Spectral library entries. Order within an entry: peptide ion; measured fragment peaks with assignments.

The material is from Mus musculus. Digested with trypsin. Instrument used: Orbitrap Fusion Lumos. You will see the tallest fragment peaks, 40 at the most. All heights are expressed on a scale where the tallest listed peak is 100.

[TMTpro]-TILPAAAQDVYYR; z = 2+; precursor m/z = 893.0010
peak_mz=101.0720 | abundance=10 | annotation=imm(Q)
peak_mz=109.5474 | abundance=9
peak_mz=110.0720 | abundance=14
peak_mz=114.9680 | abundance=10
peak_mz=115.0870 | abundance=10
peak_mz=125.8284 | abundance=10
peak_mz=136.0755 | abundance=22 | annotation=imm(Y)
peak_mz=158.0934 | abundance=10 | annotation=y(1)-NH3
peak_mz=175.1195 | abundance=63 | annotation=y(1)
peak_mz=230.1714 | abundance=36
peak_mz=240.1351 | abundance=15 | annotation=int. PAA
peak_mz=254.1493 | abundance=9
peak_mz=305.2155 | abundance=25 | annotation=whole tag
peak_mz=315.1321 | abundance=13 | annotation=int. AQD
peak_mz=321.1568 | abundance=14 | annotation=y(2)-NH3
peak_mz=406.2651 | abundance=69 | annotation=b(1)
peak_mz=439.2288 | abundance=12
peak_mz=451.3188 | abundance=14
peak_mz=491.3540 | abundance=18 | annotation=a(2)
peak_mz=519.3509 | abundance=38 | annotation=b(2)
peak_mz=554.2592 | abundance=25 | annotation=int. PAAAQD
peak_mz=600.3170 | abundance=100 | annotation=y(4)
peak_mz=632.4318 | abundance=69 | annotation=b(3)
peak_mz=699.4124 | abundance=10
peak_mz=800.5407 | abundance=12 | annotation=b(5)
peak_mz=878.4901 | abundance=13
peak_mz=985.4771 | abundance=11 | annotation=y(8)
peak_mz=1019.9304 | abundance=11
peak_mz=1056.5103 | abundance=16 | annotation=y(9)
peak_mz=1153.5752 | abundance=84 | annotation=y(10)
peak_mz=1241.6603 | abundance=10
peak_mz=1266.6562 | abundance=26 | annotation=y(11)
peak_mz=1379.7534 | abundance=17 | annotation=y(12)
peak_mz=1480.7423 | abundance=12
peak_mz=1612.8408 | abundance=13
peak_mz=1623.8590 | abundance=16
peak_mz=1628.8674 | abundance=40
peak_mz=1629.8701 | abundance=74
Posterior probability: 0.99